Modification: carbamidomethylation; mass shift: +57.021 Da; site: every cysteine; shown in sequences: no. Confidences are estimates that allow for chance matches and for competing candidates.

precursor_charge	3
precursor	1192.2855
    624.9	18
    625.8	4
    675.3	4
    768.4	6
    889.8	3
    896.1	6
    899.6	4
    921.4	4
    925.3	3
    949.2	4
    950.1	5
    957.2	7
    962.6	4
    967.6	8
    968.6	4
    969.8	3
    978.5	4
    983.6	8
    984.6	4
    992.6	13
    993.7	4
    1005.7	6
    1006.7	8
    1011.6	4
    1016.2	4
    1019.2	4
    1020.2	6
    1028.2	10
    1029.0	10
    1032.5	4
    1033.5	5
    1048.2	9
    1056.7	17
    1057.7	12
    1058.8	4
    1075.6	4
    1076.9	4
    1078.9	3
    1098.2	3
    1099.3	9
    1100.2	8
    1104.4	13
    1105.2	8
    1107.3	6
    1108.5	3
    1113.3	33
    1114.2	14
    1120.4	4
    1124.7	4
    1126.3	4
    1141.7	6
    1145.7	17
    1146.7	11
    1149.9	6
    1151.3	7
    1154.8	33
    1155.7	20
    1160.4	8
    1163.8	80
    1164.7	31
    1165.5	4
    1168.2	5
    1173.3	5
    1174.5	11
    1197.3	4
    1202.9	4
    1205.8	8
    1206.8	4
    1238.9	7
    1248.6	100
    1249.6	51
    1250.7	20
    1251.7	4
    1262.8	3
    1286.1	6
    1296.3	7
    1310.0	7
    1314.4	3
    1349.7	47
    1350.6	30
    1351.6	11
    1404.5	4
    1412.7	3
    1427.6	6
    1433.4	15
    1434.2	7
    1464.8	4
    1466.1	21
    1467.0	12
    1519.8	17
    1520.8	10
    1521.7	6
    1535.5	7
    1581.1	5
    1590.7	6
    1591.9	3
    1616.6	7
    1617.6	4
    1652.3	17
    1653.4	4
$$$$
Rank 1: LTPEQAHALALGPQSGQAAAAAGITPPASQGPAEAAPR via the M+1 peak (90%)
Chemical formula: C154H249N47O51
Intensity explained: 48%
Cleavages seen: 10 of 37
Neutral mass: 3573.835 Da (M+1 peak)
Order not shown by the fragments: L1-A10, G12-Q14, S15-A21, P26-Q30, G31-A36, P37-R38
Peak labels:
mz,ion
1248.6,y13
1163.8,b25++
1249.6,y13 iso1
1349.7,y14
1113.3,b24++
1350.6,y14 iso1
624.9,y13++
1519.8,y16
1652.3,b36++
1056.7,b23++
1145.7,b11
1104.4,b24-H2O++
992.6,b21++
1146.7,b11 iso1
1028.2,b22++
1520.8,y16 iso1
768.4,y8
1427.6,b14
1590.7,y17
1032.5,b10
1591.9,y17 iso1

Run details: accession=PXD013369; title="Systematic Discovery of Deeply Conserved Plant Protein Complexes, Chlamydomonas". The origin of the sample is Chlamydomonas reinhardtii. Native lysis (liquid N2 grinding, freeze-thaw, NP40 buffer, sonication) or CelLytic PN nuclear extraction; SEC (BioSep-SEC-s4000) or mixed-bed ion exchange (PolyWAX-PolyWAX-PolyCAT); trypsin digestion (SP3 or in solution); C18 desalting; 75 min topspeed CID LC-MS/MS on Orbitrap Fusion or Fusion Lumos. The sample: run type: fraction series; strain: UTEX 2337 (cell wall-less); material: whole cells; extract: nuclear extract (CelLytic PN kit); method: size exclusion fractionation (BioSep-SEC-s4000), Orbitrap Fusion; fraction: 14. Proteolysis: trypsin. Fragment m/z values are accurate only to about 0.5.